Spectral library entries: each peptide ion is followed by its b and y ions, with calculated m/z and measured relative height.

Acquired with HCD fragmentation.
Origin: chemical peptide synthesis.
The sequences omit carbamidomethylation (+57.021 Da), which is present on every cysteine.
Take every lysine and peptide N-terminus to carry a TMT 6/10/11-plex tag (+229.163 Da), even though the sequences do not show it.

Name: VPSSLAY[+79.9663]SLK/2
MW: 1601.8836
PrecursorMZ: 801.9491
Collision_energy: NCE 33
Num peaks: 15
329.239 100 b1
376.276 19 y1
426.291 2 b2
489.360 5 y2
513.323 3 b3
576.392 8 y3
600.355 4 b4
637.833 10 y9^2
713.440 4 b5
819.422 5 y4
890.459 6 y5
1003.543 2 y6
1090.575 2 y7
1227.622 1 b9
1274.660 27 y9

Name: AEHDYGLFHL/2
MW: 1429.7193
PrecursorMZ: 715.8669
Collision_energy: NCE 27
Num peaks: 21
269.161 100 y2
301.207 4 b1
416.229 25 y3
423.203 2 b5^2
430.250 8 b2
451.714 23 b6^2
508.256 30 b7^2
529.313 4 y4
567.309 5 b3
581.790 20 b8^2
586.335 6 y5
650.320 88 b9^2
682.336 45 b4
749.398 25 y6
845.399 8 b5
864.425 2 y7
902.421 9 b6
1001.484 3 y8
1015.505 32 b7
1130.526 2 y9
1162.573 61 b8

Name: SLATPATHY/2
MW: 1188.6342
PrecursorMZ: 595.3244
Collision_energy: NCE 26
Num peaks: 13
317.202 2 b1
319.140 50 y2
420.188 13 y3
430.286 3 b2
501.323 8 b3
504.787 61 b8^2
588.278 17 y5
602.371 45 b4
689.325 2 y6
760.362 1 y7
770.461 32 b6
871.509 100 b7
873.446 1 y8

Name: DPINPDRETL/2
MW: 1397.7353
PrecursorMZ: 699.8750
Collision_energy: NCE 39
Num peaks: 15
132.102 3 y1
233.150 5 y2
345.197 100 b1
442.250 9 b2
518.293 21 y4
519.282 9 b7^2
555.334 10 b3
583.804 2 b8^2
634.328 1 b9^2
669.377 16 b4
730.373 6 y6
844.416 3 y7
881.457 5 b6
957.500 1 y8
1054.553 32 y9

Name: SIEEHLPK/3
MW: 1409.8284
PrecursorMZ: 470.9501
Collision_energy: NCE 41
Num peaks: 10
237.168 6 y2^2
317.202 23 b1
376.276 39 y1
413.219 10 b5^2
430.286 22 b2
473.328 100 y2
559.329 64 b3
586.413 5 y3
688.371 83 b4
825.430 5 b5

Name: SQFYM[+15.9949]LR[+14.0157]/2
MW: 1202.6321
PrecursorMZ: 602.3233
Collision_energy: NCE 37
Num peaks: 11
189.135 100 y1
302.219 20 y2
317.202 28 b1
445.261 47 b2
449.254 2 y3
592.329 93 b3
612.317 3 y4
755.393 77 b4
759.386 2 y5
902.428 18 b5
1015.512 3 b6